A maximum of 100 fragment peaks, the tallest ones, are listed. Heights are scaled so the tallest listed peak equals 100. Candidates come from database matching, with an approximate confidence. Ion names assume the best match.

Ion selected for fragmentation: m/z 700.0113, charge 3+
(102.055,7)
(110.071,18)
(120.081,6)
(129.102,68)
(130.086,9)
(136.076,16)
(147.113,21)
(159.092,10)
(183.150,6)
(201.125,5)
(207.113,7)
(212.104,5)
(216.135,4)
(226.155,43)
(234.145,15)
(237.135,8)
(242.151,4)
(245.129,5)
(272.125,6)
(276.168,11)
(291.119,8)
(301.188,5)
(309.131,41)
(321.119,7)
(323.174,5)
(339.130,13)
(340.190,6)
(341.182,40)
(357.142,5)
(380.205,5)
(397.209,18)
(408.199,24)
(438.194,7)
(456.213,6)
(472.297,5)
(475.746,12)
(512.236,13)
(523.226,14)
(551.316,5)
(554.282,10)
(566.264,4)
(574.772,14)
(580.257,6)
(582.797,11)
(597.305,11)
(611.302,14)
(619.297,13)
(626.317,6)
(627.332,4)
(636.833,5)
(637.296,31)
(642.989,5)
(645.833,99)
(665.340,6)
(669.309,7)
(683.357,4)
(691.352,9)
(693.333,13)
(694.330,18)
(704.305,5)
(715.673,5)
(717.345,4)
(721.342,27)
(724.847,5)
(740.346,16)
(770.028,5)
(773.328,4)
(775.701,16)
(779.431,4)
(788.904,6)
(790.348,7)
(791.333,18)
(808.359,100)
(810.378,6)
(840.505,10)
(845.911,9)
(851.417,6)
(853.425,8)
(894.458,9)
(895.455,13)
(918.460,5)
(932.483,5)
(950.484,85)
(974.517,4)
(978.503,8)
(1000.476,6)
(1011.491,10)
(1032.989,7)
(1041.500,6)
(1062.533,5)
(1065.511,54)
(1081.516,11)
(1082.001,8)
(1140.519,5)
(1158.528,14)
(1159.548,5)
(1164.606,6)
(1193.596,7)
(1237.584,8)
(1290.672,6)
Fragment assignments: 102.055: Imm-E | 110.071: Imm-H | 129.102: y1-H2O | 130.086: y1-NH3 | 136.076: Imm-Y | 147.113: y1 | 216.135: y2-H2O | 226.155: internal PK | 234.145: y2 | 237.135: internal HV | 272.125: internal VDG | 291.119: b3-H2O | 309.131: b3 | 340.190: internal PIE | 341.182: internal DPK | 380.205: a4 | 397.209: y3 | 408.199: b4 | 456.213: internal DPKD | 475.746: y8++ | 512.236: y4 | 523.226: b5 | 551.316: internal PKDPI | 554.282: internal PIEVD | 574.772: b11++ | 597.305: y10++ | 611.302: y5 | 636.833: y11-H2O++ | 642.989: y17+++ | 645.833: y11++ | 665.340: a7 | 693.333: b7 | 694.330: precursor-NH3+++ | 717.345: internal PIEVDY | 740.346: y6 | 790.348: b8-H2O | 791.333: b8-NH3 | 808.359: b8 | 845.911: y15++ | 851.417: b16++ | 853.425: y7 | 895.455: y16++ | 932.483: y8-H2O | 950.484: y8 | 1065.511: y9 | 1193.596: y10 | 1290.672: y11
Assignment: NGHVDGLDPKDPIEVDYSK
P(correct): 0.99
Mods: none; Mass error: +5.1 ppm; Matched intensity: 70%; Source protein: Cerebroside-sulfatase (Celly_0426, F0R9D9); Location: 195-213; Observed mass: 2097.012 Da; Stretches of unproven order: N1-G2, G6-L7

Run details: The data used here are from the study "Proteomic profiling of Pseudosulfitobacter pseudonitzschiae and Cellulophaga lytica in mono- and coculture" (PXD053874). The study's record names Cellulophaga lytica and Pseudosulfitobacter pseudonitzschiae. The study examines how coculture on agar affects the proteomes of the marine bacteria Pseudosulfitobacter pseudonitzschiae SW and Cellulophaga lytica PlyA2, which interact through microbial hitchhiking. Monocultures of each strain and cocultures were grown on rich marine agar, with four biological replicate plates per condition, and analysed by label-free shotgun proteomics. Sample conditions: material: cells from agar colonies; medium: RMAR agar (1.2% agar). Protease for the digest: trypsin. The instrument in this experiment was Orbitrap Exploris 480; ions were fragmented by HCD.